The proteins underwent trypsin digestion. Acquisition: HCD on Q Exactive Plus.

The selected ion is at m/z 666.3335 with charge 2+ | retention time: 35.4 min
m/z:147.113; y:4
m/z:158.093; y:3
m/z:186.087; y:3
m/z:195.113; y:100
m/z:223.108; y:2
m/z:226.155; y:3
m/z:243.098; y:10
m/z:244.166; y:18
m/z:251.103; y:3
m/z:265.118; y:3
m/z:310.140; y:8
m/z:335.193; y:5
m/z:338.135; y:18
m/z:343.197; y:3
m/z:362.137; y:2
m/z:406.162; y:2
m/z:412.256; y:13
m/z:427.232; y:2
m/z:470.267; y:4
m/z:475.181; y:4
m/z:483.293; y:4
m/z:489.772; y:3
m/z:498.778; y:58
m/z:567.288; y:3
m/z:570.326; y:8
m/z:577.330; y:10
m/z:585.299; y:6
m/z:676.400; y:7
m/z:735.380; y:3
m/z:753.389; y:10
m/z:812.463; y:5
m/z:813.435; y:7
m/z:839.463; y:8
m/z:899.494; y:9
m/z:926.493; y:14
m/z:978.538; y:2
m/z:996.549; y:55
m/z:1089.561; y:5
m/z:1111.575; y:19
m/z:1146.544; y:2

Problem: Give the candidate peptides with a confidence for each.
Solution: (+42.01)-AEYSYVK(+114.04)STK
Certainty: very likely, 90%

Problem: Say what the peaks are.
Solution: y1 (147.113), b2 (243.098), y3 (335.193), b3 (406.162), b4-H2O (475.181), y4 (577.330), y5 (676.400), y6 (839.463), y7 (926.493), y8 (1089.561)